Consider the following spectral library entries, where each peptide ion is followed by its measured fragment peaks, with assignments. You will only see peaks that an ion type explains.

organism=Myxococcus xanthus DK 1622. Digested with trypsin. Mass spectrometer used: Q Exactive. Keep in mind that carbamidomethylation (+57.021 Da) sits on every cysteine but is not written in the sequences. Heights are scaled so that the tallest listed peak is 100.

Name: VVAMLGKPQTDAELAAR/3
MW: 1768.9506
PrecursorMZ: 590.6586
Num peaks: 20
171.149 82 a2
175.119 28 y1
199.144 45 b2
270.181 20 b3
299.208 13 internal LGK
302.155 7 internal VAM
316.170 6 internal AML
527.767 6 y10-NH3 2+
536.275 20 y10 2+
600.325 6 y11 2+
628.831 12 y12 2+
630.359 13 y6
685.376 11 y13 2+
745.378 6 y7
750.896 6 y14 2+
786.414 20 y15 2+
846.431 13 y8
974.487 5 y9
1071.543 100 y10
1256.666 6 y12
Confidence: 0.99

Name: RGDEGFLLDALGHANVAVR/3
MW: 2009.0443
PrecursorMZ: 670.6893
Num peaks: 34
167.093 10 internal GH-CO
175.119 37 y1
195.088 15 internal GH
199.181 9 internal LL-CO
227.175 10 internal LL
229.118 17 internal LD
329.156 10 b3
345.225 9 y3
383.719 50 y7 2+
388.189 11 b7 2+
412.230 30 y8 2+
444.731 11 b8 2+
468.773 14 y9 2+
502.246 10 b9 2+
504.293 18 y10 2+
515.217 10 b5
558.338 38 y5
629.373 72 y6
662.289 49 b6
665.015 15 precursor-NH3 3+
747.378 8 a7
766.432 38 y7
775.373 62 b7
823.453 100 y8
833.418 9 b16 2+
888.460 12 b8
936.541 20 y9
1003.483 61 b9
1007.577 11 y10
1074.520 43 b10
1122.603 18 y11
1159.616 9 a11
1187.601 14 b11
1244.629 38 b12
Confidence: 0.99